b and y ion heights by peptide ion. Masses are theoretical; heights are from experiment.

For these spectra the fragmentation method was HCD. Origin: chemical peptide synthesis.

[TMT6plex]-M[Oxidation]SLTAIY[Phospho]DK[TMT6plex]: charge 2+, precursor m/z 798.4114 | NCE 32
376.276 100 y1
377.206 22 b1
464.238 7 b2
491.303 7 y2
577.322 15 b3
678.369 13 b4
734.332 21 y3
847.416 16 y4
862.491 10 b6
918.453 26 y5
1019.501 27 y6
1132.585 12 y7
1219.617 17 y8
1220.547 19 b8

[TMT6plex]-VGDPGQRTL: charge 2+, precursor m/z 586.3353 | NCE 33
233.150 1 y2
329.239 3 b1
470.264 3 b7^2
501.287 100 b3
520.788 1 b8^2
655.361 1 b5
671.383 78 y6
843.432 1 y8

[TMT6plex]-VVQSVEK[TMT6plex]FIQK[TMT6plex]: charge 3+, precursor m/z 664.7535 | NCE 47
329.239 100 b1
376.276 47 y1
428.307 42 b2
504.334 36 y2
556.366 34 b3
561.376 6 y5^2
614.887 11 b7^2
617.418 17 y3
625.897 2 y6^2
643.398 30 b4
675.431 3 y7^2
688.421 6 b8^2
718.948 2 y8^2
742.466 10 b5
764.487 18 y4
832.511 2 y10^2
871.509 14 b6
1250.787 2 y6

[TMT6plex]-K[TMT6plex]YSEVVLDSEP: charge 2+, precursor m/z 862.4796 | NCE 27
116.071 3 y1
533.321 4 b5^2
582.855 13 b6^2
639.397 14 b7^2
696.911 35 b8^2
740.427 17 b9^2
804.948 100 b10^2
1065.635 2 b5
1164.703 3 b6
1277.787 2 b7
1392.814 2 b8

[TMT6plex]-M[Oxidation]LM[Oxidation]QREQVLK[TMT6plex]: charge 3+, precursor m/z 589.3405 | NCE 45
376.276 99 y1
377.206 14 b1
489.360 100 y2
490.290 10 b2
501.319 10 y6^2
565.348 16 y7^2
588.428 41 y3
638.866 2 y8^2
695.408 2 y9^2
716.487 21 y4
845.529 22 y5

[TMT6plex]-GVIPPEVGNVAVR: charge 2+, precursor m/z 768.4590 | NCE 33
175.119 13 y1
287.192 12 b1
386.260 60 b2
470.764 3 y9^2
499.344 70 b3
519.291 10 y10^2
615.357 3 y6
714.426 12 y7
822.492 10 b6
843.468 2 y8
921.561 3 b7
940.521 12 y9
1037.574 100 y10
1092.625 4 b9
1150.658 16 y11
1249.726 4 y12
1262.731 1 b11
1361.799 3 b12

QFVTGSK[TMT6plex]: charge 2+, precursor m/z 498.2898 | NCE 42
276.134 22 b2
375.203 10 b3
376.276 35 y1
463.308 33 y2
520.329 76 y3
621.377 100 y4
720.445 43 y5
867.514 5 y6

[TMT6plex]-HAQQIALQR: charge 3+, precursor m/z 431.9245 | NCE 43
175.119 39 y1
184.118 19 b1^2
219.637 6 b2^2
283.666 31 b3^2
303.178 10 y2
347.695 6 b4^2
367.229 100 b1
416.262 17 y3
438.266 49 b2
487.299 48 y4
566.325 26 b3
600.383 14 y5
694.383 8 b4
728.441 5 y6

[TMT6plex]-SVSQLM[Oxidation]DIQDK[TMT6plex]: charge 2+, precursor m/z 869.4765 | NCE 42
317.202 76 b1
376.276 100 y1
416.271 44 b2
491.303 23 y2
503.303 40 b3
619.361 20 y3
631.361 57 b4
732.445 25 y4
744.445 22 b5
847.472 9 y5
1006.508 2 b7
1119.592 1 b8

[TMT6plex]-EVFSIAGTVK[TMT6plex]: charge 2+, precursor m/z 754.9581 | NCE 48
359.213 100 b1
376.276 28 y1
458.281 35 b2
475.344 7 y2
576.392 2 y3
605.350 19 b3
633.413 6 y4
692.382 20 b4
704.450 6 y5
805.466 4 b5
817.534 1 y6
876.503 3 b6
904.567 1 y7
933.524 2 b7